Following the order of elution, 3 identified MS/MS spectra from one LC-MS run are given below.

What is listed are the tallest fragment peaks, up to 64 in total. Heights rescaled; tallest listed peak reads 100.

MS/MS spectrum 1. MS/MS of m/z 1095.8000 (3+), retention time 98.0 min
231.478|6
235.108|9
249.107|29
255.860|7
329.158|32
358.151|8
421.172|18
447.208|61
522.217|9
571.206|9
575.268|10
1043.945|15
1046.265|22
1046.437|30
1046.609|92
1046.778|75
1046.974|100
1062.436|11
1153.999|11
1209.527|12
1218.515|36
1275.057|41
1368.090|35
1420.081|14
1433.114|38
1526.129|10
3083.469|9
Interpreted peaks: 249.107 [y2], 447.208 [y4], 575.268 [y5], 1153.999 [y20 2+], 1218.515 [y21 2+], 1275.057 [y22 2+], 1368.090 [y24 2+], 1046.437 [y28 3+], 235.108 [b2], 421.172 [b4], 1046.778 [y28 3+ iso1]
Likeliest peptide: FSGEEGEIEDDESGTENREEKDNIQPTTE with an M+1 precursor [strong]

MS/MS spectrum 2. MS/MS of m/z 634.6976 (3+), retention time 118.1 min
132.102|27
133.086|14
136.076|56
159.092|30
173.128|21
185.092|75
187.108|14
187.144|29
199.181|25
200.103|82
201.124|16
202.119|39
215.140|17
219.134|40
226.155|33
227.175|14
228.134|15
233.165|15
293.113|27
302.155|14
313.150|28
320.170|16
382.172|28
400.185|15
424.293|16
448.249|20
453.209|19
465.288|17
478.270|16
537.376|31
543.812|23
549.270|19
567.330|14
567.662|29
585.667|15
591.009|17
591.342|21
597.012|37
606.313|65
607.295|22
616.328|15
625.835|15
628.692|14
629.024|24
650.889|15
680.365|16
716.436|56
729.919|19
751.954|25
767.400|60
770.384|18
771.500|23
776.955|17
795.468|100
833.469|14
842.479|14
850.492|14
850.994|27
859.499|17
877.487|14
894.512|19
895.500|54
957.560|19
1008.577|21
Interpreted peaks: 132.102 [y1], 219.134 [y2], 478.270 [y4], 680.365 [y6], 767.400 [y7], 895.500 [y8], 448.249 [y8 2+], 1008.577 [y9], 716.436 [y13 2+], 751.954 [y14 2+], 795.468 [y15 2+], 859.499 [y16 2+], 597.012 [y17 3+], 185.092 [b2], 313.150 [b3], 400.185 [b4], 894.512 [b9], 776.955 [b15 2+], 842.479 [b16 2+], 201.124 [y2-H2O], 850.492 [y16-H2O 2+], 850.994 [y16-NH3 2+], 382.172 [b4-H2O], 453.209 [b5-H2O], 877.487 [b9-NH3], 833.469 [b16-H2O 2+], 628.692 [p-H2O 3+], 629.024 [p-NH3 3+], 200.103 [internal-AQ], 226.155 [internal-PK], 424.293 [internal-PKVV], 537.376 [internal-PKVVL]
Likeliest peptide: [Acetyl]-AAQSAPKVVLKSTTKMSL [very strong]

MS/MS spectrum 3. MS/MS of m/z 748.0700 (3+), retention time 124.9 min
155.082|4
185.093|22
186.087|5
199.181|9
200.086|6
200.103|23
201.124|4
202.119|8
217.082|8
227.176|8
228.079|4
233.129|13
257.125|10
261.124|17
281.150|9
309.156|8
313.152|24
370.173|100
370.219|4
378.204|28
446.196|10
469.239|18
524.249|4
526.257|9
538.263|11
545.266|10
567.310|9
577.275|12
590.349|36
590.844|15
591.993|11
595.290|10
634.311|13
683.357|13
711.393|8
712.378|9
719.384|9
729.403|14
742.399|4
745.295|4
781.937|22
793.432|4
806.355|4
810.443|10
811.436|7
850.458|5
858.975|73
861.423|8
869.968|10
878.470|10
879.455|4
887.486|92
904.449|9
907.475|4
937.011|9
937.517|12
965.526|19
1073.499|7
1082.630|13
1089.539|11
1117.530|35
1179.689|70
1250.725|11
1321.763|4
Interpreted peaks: 1082.630 [y10], 1179.689 [y11], 590.349 [y11 2+], 1250.725 [y12], 1321.763 [y13], 781.937 [y16 2+], 810.443 [y17 2+], 858.975 [y18 2+], 887.486 [y19 2+], 937.011 [y20 2+], 965.526 [y21 2+], 185.093 [b2], 313.152 [b3], 370.173 [b4], 469.239 [b5], 526.257 [b6], 850.458 [y18-NH3 2+], 878.470 [y19-H2O 2+], 742.399 [p-NH3 3+], 155.082 [internal-GP], 186.087 [internal-QG], 200.103 [internal-AQ], 257.125 [internal-AQG], 309.156 [internal-GPGP], 937.517 [y20 2+ iso1]
Likeliest peptide: [Acetyl]-AAQGVGPGPGSAAPPGLEAARQKL [strong]

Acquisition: The origin of the sample is Homo sapiens. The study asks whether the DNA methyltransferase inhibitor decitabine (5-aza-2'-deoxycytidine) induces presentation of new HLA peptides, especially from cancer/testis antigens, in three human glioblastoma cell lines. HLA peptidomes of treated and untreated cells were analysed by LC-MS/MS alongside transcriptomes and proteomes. Recorded for this sample: material: glioblastoma cell line cells. The fragmentation method was HCD.